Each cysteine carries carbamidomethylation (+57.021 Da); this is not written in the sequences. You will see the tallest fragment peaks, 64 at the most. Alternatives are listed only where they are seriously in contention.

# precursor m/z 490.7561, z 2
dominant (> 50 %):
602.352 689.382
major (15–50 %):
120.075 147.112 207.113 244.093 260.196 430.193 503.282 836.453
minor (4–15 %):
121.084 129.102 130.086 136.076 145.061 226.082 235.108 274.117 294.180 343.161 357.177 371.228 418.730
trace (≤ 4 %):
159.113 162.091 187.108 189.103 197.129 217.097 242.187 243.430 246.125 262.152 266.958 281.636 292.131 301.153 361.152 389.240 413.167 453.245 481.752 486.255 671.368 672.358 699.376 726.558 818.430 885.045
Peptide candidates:
#1 GSFSVNEIK 99%
Formula: C43H69N11O15 | Precursor error: +0.2 ppm | Matched intensity: 86% | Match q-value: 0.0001 | From protein: Heat shock protein 90, putative (PF3D7_1443900, Q8IL32) | Organism: Plasmodium falciparum | Stretches of unproven order: G1-S2
Annotation: 129.10 y1-H2O, 130.09 y1-NH3, 145.06 b2, 147.11 y1, 159.11 internal SV-CO, 187.11 internal SV, 207.11 internal SF-CO, 217.10 internal SF-H2O, 226.08 internal NE-H2O, 235.11 internal SF, 242.19 y2-H2O, 244.09 internal NE, 260.20 y2, 274.12 b3-H2O, 292.13 b3, 301.15 internal SVN, 343.16 internal VNE, 357.18 internal NEI, 361.15 b4-H2O, 371.23 y3-H2O, 389.24 y3, 418.73 y7++, 430.19 internal SVNE, 453.25 y8-H2O++, 481.75 parent-H2O++, 486.26 y4-NH3, 503.28 y4, 602.35 y5, 671.37 y6-H2O, 672.36 y6-NH3, 689.38 y6, 836.45 y7

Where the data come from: Sample from Plasmodium falciparum 3D7. Conditions of this sample: strain: 3D7; material: schizont-stage parasites (saponin-lysed infected erythrocytes); treatment: vehicle (DMSO); time: 11 hours labelling, 34 to 45 hours post-invasion; medium: RPMI 1640 with Albumax II; extract: YnMyr-labelled proteins, neutravidin enriched. Protein digestion was performed with trypsin. Analysis was carried out on Q Exactive.